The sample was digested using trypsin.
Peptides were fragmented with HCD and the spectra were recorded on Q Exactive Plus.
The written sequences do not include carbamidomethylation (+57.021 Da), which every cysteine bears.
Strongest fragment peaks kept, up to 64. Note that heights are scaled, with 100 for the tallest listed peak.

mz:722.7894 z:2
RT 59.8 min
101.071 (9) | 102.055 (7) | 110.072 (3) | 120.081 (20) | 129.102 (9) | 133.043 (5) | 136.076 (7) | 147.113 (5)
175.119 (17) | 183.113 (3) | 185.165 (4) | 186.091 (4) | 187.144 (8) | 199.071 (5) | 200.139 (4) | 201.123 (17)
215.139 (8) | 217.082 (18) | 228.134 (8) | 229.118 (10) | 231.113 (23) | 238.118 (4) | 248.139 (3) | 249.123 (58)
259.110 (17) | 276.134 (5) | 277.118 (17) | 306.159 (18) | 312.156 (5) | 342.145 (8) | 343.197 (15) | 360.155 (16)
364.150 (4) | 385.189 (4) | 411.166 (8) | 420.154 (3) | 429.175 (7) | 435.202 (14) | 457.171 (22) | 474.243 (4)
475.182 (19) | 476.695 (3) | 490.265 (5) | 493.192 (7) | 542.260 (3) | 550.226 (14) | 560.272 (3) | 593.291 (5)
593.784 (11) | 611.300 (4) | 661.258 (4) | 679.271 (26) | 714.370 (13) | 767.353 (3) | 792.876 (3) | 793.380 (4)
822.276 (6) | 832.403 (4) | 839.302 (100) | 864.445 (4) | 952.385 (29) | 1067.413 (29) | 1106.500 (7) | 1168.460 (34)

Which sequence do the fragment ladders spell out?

The precursor sits at m/z 722.7894 with charge 2+, so the neutral mass is 1443.564 Da.

y series, C-terminal end first, starting from the mass of water plus a proton (19.018):
y1 175.119: +156.101 = R
y2 306.159: +131.040 = M
y3 435.202: +129.043 = E
y4 550.226: +115.024 = D
y5 679.271: +129.045 = E
y6 839.302: +160.031 = C(+57.02)
y7 952.385: +113.083 = L/I
y8 1067.413: +115.028 = D
y9 1168.460: +101.047 = T
What is left from the last y ion to MH+: 276.11 = a gap that fits E + F (order open)

In the b series, reading runs from the N-terminus and begins at a proton (1.007):
b2 277.118: +276.111 = a gap that fits E + F (order open)
b4 493.192: +216.074 = a gap that fits D + T, or E + S (order open)

These steps get as far as [276.111]TDLCEDEMR, leaving the gaps open. Any L could be I.

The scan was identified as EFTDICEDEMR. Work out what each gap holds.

Gap 276.111 -> EF (276.111)
Peptide mass: 1443.565 Da (calculated).

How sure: very strong, 99%
Fragment assignments:
102.06 → a1+
120.08 → F immonium
133.04 → C(cam) immonium
175.12 → y1+
199.07 → TD-H2O internal
201.12 → DI-CO internal
217.08 → TD internal
229.12 → DI internal
249.12 → a2+
259.11 → b2-H2O+
277.12 → b2+
306.16 → y2+
360.16 → b3-H2O+
364.15 → FTD internal
420.15 → y6++
435.20 → y3+
475.18 → b4-H2O+
476.70 → y7++
493.19 → b4+
550.23 → y4+
661.26 → y5-H2O+
679.27 → y5+
822.28 → y6-NH3+
839.30 → y6+
952.39 → y7+
1067.41 → y8+
1168.46 → y9+